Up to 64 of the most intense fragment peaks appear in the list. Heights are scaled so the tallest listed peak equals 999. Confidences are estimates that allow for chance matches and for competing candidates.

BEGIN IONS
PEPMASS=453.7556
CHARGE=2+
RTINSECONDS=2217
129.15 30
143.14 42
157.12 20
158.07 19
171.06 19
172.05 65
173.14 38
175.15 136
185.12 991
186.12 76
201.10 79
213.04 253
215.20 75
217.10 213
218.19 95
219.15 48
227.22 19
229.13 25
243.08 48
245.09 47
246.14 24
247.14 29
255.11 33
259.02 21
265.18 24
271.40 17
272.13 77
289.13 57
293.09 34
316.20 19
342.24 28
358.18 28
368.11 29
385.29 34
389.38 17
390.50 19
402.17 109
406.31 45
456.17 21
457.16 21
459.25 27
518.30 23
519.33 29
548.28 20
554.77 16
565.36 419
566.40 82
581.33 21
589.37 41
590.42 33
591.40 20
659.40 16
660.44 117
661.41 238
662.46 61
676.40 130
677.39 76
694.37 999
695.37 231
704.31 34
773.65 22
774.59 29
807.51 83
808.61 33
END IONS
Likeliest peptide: VIEYLNR, firm, 99%
Modified residues: none; Formula: C41H67N11O12; Monoisotopic mass: 905.4971 Da; Bonds covered: 6 of 6; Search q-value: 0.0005; Protein's organism: Methylorubrum extorquens; Order not shown by the fragments: none
What each peak is: 694.37 is y5; 185.12 is a2; 565.36 is y4; 213.04 is b2; 695.37 is y5 iso1; 175.15 is y1; 676.40 is y5-H2O; 402.17 is y3; 807.51 is y6; 566.40 is y4 iso1; 272.13 is y2-NH3; 289.13 is y2; 385.29 is y3-NH3; 808.61 is y6 iso1; 342.24 is b3; 157.12 is y1-H2O

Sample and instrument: Species sampled: Methylorubrum extorquens PA1. Recorded for this sample: strain: PA1; material: bacterial cells. Peptides were produced with trypsin as the protease. Instrument used: Orbitrap Fusion. Fragmentation used: HCD. Fragment m/z values are accurate only to about 0.5.